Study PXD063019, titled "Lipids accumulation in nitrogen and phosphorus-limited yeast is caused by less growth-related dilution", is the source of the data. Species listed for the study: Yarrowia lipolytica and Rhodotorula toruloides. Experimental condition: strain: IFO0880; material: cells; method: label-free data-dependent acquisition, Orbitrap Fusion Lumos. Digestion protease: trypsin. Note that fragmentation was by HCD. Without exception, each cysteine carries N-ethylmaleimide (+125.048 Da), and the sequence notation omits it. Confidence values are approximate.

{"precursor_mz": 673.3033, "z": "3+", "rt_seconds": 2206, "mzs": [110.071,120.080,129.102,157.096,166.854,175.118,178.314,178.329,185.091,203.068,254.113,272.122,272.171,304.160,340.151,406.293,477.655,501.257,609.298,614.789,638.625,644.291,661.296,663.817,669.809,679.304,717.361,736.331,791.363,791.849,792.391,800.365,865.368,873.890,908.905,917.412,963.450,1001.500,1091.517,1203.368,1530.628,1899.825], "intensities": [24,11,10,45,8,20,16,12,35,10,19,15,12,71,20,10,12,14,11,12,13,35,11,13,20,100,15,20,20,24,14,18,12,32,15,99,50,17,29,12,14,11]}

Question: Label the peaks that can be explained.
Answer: 175.118 y_1 +R, 304.160 y_2 +E, 679.304 y_5 +PYD, 340.151 y_5 2+, 792.391 y_6 +L, 963.450 y_8 +GN, 1091.517 y_9 +Q, 614.789 y_10 2+ +H, 736.331 y_12 2+ +DQ, 873.890 y_14 2+ +FQ, 917.412 y_15 2+ +S, 644.291 y_16 3+ +P, 185.091 b_2 +SP, 272.122 b_3 +S, 800.365 b_14 2+, 661.296 y_5-H2O, 669.809 y_11-H2O 2+, 865.368 y_14-NH3 2+, 908.905 y_15-NH3 2+, 254.113 b_3-H2O, 791.363 b_14-H2O 2+, 791.849 b_14-NH3 2+, 157.096 a_2, 110.071 imm(H), 120.080 imm(F)

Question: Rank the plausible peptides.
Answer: SPSFQDQHQGNLPYDER
Assignment confidence: 99%